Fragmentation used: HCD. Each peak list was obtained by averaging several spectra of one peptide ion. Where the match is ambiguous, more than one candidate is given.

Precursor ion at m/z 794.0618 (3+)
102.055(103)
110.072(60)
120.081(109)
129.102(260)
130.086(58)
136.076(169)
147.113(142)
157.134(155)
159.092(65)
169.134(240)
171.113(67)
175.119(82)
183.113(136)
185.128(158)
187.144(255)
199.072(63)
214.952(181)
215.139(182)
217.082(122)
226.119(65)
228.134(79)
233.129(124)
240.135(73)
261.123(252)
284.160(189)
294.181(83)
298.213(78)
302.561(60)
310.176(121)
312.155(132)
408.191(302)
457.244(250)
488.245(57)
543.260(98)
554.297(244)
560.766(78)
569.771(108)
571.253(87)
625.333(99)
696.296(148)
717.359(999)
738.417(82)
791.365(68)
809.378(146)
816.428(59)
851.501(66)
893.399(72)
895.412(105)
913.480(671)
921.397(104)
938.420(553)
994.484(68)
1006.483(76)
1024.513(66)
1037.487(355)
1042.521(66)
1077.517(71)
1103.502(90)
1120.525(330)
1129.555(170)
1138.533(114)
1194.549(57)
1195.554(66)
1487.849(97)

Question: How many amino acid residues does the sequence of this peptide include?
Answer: Peptide length = 20 residues.

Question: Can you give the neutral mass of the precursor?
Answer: Taking the proton mass 1.00728 off the m/z and then multiplying by 3 gives 2379.164 Da.

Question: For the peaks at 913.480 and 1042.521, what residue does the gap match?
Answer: The peaks are 129.041 apart, matching glutamate (E) with residue mass 129.043.

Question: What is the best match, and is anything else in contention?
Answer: AIDDHT[+43.0058]LEVTLSEPVPYFYK
Posterior probability: 99%
Not ruled out: none close

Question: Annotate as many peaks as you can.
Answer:
y1 147.11
y2 310.18
y3 457.24
y5 717.36
y6 816.43
y7 913.48
y8 1042.52
y9 1129.56
b2 185.13
b6 696.30
b7 809.38
b8 938.42
b9 1037.49
b10 1138.53
b10^2 569.77
y1-H2O 129.10
y1-NH3 130.09
y8-H2O 1024.51
b7-H2O 791.37
b10-H2O 1120.53
b10-H2O^2 560.77
a2 157.13
int(TL-CO) 187.14
int(SE-H2O) 199.07
int(TL) 215.14
int(SE) 217.08
int(PY-CO) 233.13
int(PY) 261.12
int(PVP) 294.18
int(PYF) 408.19
int(PYFY) 571.25
immonium E 102.06
immonium H 110.07
immonium F 120.08
immonium Y 136.08

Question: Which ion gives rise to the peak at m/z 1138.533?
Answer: m/z 1138.533 is labelled b10, which refers to the first 10 residues (AIDDHTLEVT), charge 1+.

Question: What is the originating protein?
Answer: Periplasmic oligopeptide-binding protein OppA (oppA, P23843), residues 164 to 183.